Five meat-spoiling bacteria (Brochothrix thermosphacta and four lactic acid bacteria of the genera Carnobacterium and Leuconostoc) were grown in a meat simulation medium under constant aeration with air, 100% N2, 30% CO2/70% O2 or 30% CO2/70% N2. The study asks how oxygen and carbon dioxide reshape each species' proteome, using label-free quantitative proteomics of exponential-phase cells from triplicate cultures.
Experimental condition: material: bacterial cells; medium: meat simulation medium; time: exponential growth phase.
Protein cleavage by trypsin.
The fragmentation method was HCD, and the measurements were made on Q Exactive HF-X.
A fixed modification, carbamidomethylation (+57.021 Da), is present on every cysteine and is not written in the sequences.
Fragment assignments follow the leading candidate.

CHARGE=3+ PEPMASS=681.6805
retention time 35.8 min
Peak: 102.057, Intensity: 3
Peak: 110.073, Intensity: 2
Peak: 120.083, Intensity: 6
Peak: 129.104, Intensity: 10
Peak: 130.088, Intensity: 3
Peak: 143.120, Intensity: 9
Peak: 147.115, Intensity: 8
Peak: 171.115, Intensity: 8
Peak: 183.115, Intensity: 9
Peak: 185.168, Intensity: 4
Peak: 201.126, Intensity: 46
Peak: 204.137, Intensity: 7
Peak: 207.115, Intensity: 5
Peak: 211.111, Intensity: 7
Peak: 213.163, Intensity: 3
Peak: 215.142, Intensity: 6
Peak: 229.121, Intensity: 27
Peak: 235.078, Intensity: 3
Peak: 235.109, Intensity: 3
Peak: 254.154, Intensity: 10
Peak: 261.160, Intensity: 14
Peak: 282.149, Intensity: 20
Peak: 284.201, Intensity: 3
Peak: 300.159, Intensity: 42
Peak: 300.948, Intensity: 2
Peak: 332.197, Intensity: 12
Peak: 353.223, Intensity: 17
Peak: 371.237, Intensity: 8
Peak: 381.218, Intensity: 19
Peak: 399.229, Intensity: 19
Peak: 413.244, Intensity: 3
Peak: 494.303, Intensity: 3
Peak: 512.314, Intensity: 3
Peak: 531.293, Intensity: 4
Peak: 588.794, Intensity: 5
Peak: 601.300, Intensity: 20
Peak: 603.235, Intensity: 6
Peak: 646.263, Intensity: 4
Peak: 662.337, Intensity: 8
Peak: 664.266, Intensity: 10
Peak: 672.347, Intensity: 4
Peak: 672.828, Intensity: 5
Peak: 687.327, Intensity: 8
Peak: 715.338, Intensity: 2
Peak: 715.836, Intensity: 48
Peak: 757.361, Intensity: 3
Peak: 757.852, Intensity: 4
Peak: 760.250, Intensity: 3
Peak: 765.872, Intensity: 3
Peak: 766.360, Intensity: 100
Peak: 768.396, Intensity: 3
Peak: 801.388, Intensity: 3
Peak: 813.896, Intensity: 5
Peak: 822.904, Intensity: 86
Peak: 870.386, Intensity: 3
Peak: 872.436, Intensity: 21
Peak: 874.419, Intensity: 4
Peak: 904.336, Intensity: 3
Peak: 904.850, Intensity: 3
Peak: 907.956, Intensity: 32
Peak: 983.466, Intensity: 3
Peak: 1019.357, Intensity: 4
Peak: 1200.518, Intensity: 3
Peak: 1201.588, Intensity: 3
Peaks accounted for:
* 147.115 = y1 +K
* 204.137 = y2 +G
* 261.160 = y3 +G
* 332.197 = y4 +A
* 531.293 = y6 +AQ
* 662.337 = y7 +M
* 874.419 = y9 +PD
* 1201.588 = y13
* 601.300 = y13++
* 687.327 = y15++ +GN(deam)
* 715.836 = y16++ +G
* 766.360 = y17++ +T
* 822.904 = y18++ +I
* 872.436 = y19++ +V
* 907.956 = y20++ +A
* 229.121 = b2 +EV
* 300.159 = b3 +A
* 399.229 = b4 +V
* 512.314 = b5 +I
* 129.104 = y1-H2O
* 130.088 = y1-NH3
* 757.361 = y17-H2O++
* 757.852 = y17-NH3++
* 813.896 = y18-H2O++
* 211.111 = b2-H2O
* 282.149 = b3-H2O
* 381.218 = b4-H2O
* 494.303 = b5-H2O
* 102.057 = a1
* 201.126 = a2
* 371.237 = a4
* 143.120 = int(VA-CO)
* 171.115 = int(VA)
* 185.168 = int(VI-CO)
* 213.163 = int(VI)
* 215.142 = int(IT)
* 284.201 = int(AVI)
Peptide matches:
1) EVAVITGGN(deam)GGGRPDMAQAGGK (prob. 98%)
Modified residues: deamidation on N9 | Monoisotopic mass: 2041.9851 Da | Precursor error: +16.9 ppm | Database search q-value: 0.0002 | Source protein: Alanine--tRNA ligase (alaS, A0A1D2KAI1) | Protein positions: 842-863 | Protein's organism: Brochothrix thermosphacta | Neutral mass: 2042.020 Da